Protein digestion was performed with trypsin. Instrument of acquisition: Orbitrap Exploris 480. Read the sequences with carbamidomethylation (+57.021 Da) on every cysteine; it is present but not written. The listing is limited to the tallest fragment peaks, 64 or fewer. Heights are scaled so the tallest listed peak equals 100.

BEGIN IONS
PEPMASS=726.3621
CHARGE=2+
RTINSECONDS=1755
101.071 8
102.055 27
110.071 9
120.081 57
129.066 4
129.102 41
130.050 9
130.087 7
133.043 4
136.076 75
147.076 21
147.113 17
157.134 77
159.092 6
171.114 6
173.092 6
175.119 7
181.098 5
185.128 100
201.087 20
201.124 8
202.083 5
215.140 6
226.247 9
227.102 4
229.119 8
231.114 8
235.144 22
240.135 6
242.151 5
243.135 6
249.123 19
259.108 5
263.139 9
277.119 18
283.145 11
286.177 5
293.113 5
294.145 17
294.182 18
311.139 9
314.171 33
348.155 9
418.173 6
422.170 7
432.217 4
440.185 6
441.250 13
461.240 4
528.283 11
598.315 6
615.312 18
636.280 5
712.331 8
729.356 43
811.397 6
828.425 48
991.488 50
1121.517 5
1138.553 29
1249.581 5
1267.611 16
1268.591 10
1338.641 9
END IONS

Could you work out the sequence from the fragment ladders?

With a charge of 2+, the precursor at m/z 726.3621 amounts to 1450.710 Da as a neutral molecule.

y ladder, starting at 19.018 for water plus a proton, read from the C-terminus:
y1 147.113: +128.095 = K
y2 294.182: +147.069 = F
y3 441.250: +147.068 = F
y4 528.283: +87.033 = S
y5 615.312: +87.029 = S
y6 729.356: +114.044 = N
y7 828.425: +99.069 = V
y8 991.488: +163.063 = Y
y9 1138.553: +147.065 = F
y10 1267.611: +129.058 = E
y11 1338.641: +71.030 = A
Last y ion to MH+: 113.08 = L/I

b ladder from the N-terminus, baseline proton = 1.007:
b2 185.128: +184.121 = maybe A + L/I; order not shown
b3 314.171: +129.043 = E
b4 461.240: +147.069 = F

The peptide that matches is LAEFYVNSSFFK, with a calculated mass of 1450.713 Da. The steps do not tell L from I, so the letters chosen there are not shown by the ladders.

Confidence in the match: near certain, 99%
Peak identities: Imm-E at 102.055; Imm-F at 120.081; y1-H2O at 129.102; y1-NH3 at 130.087; Imm-Y at 136.076; y1 at 147.113; a2 at 157.134; int(AE-CO) at 173.092; b2 at 185.128; int(AE) at 201.087; int(NS) at 202.083; int(YV-CO) at 235.144; int(EF-CO) at 249.123; int(EF-H2O) at 259.108; int(YV) at 263.139; int(EF) at 277.119; int(FY-CO) at 283.145; a3 at 286.177; y2 at 294.182; int(FY) at 311.139; b3 at 314.171; int(AEF) at 348.155; int(EFY-H2O) at 422.170; int(EFY) at 440.185; y3 at 441.250; b4 at 461.240; y4 at 528.283; y5 at 615.312; y6-NH3 at 712.331; y6 at 729.356; y7-NH3 at 811.397; y7 at 828.425; y8 at 991.488; y9 at 1138.553; y10-H2O at 1249.581; y10 at 1267.611; y11 at 1338.641